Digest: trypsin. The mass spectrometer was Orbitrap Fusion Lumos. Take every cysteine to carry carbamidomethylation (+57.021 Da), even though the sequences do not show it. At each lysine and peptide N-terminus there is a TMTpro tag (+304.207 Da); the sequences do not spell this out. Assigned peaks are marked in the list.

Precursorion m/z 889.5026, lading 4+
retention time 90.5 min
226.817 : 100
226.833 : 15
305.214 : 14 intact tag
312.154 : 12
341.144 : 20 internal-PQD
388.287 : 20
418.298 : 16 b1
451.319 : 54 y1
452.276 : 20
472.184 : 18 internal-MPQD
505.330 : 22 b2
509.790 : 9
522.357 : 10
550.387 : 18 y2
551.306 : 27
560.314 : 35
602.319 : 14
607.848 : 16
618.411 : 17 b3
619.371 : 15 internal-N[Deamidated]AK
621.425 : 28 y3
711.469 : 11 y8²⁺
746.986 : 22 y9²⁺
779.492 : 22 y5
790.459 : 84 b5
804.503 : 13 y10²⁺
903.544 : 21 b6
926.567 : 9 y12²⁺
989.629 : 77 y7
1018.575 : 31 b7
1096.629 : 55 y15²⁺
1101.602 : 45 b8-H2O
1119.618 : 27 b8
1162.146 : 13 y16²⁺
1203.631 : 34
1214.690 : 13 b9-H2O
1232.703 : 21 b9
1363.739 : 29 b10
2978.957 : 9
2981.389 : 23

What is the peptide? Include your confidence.
  LSLGDLDTLMPQDMIN[Deamidated]AKPISAAVK (confidence 98%)